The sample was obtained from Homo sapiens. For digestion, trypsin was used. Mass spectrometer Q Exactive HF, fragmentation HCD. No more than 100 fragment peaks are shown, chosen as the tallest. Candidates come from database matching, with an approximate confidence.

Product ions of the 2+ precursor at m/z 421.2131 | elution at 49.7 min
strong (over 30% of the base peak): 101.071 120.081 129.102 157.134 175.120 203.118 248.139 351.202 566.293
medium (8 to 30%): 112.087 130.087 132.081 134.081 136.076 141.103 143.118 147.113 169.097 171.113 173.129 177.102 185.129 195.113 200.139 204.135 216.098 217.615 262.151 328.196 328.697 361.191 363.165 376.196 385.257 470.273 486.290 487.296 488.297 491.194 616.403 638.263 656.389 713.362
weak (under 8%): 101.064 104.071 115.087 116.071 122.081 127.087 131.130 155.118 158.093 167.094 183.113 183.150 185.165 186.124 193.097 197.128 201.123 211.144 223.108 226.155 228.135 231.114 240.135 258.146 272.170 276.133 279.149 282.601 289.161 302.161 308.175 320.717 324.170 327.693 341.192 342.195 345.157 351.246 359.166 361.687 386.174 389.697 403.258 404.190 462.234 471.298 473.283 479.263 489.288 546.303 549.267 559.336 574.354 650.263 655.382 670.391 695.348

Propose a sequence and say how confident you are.
(+57.02)-AFSQFGK, very likely, 85%

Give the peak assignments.
101.07 -> a1+, 120.08 -> imm. F, 129.10 -> y1-H2O+, 130.09 -> y1-NH3+, 147.11 -> y1+, 186.12 -> y2-H2O+, 204.14 -> y2+, 240.14 -> y4++, 248.14 -> a2+, 276.13 -> b2+, 345.16 -> b3-H2O+, 351.20 -> y3+, 363.17 -> b3+, 462.23 -> y4-NH3+, 479.26 -> y4+, 549.27 -> y5-NH3+, 566.29 -> y5+, 695.35 -> y6-H2O+, 713.36 -> y6+

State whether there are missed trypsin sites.
No missed cleavages.

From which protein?
Heterogeneous nuclear ribonucleoprotein Q (SYNCRIP, O60506), residues 357 to 363.